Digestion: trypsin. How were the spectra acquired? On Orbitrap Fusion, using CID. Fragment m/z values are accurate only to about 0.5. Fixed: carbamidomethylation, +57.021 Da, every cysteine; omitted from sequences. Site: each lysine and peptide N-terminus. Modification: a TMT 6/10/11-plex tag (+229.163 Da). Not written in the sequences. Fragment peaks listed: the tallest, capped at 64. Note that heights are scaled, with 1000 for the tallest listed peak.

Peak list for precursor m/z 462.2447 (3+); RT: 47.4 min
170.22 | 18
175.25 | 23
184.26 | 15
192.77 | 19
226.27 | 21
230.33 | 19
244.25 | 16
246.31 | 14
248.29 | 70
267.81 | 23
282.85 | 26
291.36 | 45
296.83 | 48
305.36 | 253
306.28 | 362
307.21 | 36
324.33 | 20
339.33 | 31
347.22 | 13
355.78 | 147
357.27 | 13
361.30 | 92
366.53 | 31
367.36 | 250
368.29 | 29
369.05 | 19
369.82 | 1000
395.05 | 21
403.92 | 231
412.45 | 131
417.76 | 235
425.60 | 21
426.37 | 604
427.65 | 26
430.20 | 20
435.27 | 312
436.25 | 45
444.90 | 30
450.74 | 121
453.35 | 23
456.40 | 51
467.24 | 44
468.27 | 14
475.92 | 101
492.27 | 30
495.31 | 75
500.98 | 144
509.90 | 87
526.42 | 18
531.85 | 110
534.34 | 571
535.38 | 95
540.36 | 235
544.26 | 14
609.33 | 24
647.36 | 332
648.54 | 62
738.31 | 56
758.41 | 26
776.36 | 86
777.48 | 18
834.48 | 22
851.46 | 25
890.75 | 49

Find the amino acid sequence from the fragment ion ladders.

The precursor has m/z 462.2447 and charge 3+, which gives a neutral mass of 1383.712 Da.

y ions in order from the C-terminus, measured from water plus a proton (19.018):
y1 175.25: +156.23 = R
y2 306.28: +131.03 = M
y3 435.27: +128.99 = E
y4 534.34: +99.07 = V
y5 647.36: +113.02 = L/I
y6 776.36: +129.00 = E
From the last y ion to the whole peptide (MH+): 608.36 = residues left unassigned

The b ladder begins at 1.007 (a proton) and is read from the N-terminus:
b1 367.36: +366.35 = H with the terminal +229.16
b2 495.31: +127.95 = Q
b3 609.33: +114.02 = N
b4 738.31: +128.98 = E
b5 851.46: +113.15 = L/I

Peptide: HQNELVEMR | calculated mass: 1383.713 Da. Note that the steps do not separate L from I.

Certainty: 99%
Peak annotations:
| m/z | ion |
|---|---|
| 175.25 | y1 |
| 248.29 | b2²⁺ |
| 267.81 | y4²⁺ |
| 305.36 | b3²⁺ |
| 306.28 | y2 |
| 324.33 | y5²⁺ |
| 339.33 | a1 |
| 367.36 | b1 |
| 368.29 | b1+i |
| 369.82 | b4²⁺ |
| 426.37 | b5²⁺ |
| 435.27 | y3 |
| 436.25 | y3+i |
| 475.92 | b6²⁺ |
| 495.31 | b2 |
| 500.98 | y8-H2O²⁺ |
| 509.90 | y8²⁺ |
| 534.34 | y4 |
| 535.38 | y4+i |
| 540.36 | b7²⁺ |
| 609.33 | b3 |
| 647.36 | y5 |
| 648.54 | y5+i |
| 738.31 | b4 |
| 776.36 | y6 |
| 777.48 | y6+i |
| 851.46 | b5 |